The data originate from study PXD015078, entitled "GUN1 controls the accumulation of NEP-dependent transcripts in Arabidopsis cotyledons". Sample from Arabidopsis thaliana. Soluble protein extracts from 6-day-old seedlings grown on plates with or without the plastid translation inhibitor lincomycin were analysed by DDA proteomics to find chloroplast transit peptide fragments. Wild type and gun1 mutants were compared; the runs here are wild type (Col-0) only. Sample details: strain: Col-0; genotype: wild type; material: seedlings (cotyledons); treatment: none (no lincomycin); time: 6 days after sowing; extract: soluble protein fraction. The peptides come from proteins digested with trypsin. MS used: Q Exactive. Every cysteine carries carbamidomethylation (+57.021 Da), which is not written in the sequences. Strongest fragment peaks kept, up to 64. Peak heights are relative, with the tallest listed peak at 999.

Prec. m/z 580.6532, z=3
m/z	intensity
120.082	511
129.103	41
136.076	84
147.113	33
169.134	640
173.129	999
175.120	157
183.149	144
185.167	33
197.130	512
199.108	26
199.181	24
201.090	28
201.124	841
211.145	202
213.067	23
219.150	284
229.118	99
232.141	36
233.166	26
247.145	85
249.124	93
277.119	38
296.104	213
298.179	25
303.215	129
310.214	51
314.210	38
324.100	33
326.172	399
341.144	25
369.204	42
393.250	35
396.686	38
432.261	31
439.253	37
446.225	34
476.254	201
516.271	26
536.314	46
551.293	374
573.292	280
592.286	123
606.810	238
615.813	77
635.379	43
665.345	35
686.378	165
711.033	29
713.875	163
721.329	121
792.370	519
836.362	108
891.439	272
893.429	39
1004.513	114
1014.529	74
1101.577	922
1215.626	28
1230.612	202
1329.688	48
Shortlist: {"SLLPVEPLVAECEKR": "very strong"}
Elemental formula: C76H130N20O24S; Bonds covered: 13 of 14; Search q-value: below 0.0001; Order taken from the database: S1-L2
Marked peaks:
120.082	511	?
129.103	41	?
136.076	84	?
147.113	33	?
169.134	640	PV-CO internal
173.129	999	a2
175.120	157	y1
183.149	144	LP-CO internal
185.167	33	?
197.130	512	PV internal
199.108	26	?
199.181	24	?
201.090	28	?
201.124	841	b2
211.145	202	LP internal
213.067	23	?
219.150	284	?
229.118	99	VE internal
232.141	36	?
233.166	26	?
247.145	85	?
249.124	93	?
277.119	38	?
296.104	213	?
298.179	25	?
303.215	129	y2
310.214	51	LPV internal
314.210	38	b3
324.100	33	?
326.172	399	PVE internal
341.144	25	?
369.204	42	?
393.250	35	b4-H2O
396.686	38	y6++
432.261	31	y3
439.253	37	?
446.225	34	y7++
476.254	201	y12+++
516.271	26	?
536.314	46	PVEPL internal
551.293	374	y9++
573.292	280	?
592.286	123	y4
606.810	238	y10-H2O++
615.813	77	y10++
635.379	43	PVEPLV internal
665.345	35	y11++
686.378	165	?
711.033	29	?
713.875	163	y12++
721.329	121	y5
792.370	519	y6
836.362	108	?
891.439	272	y7
893.429	39	?
1004.513	114	y8
1014.529	74	?
1101.577	922	y9
1215.626	28	?
1230.612	202	y10
1329.688	48	y11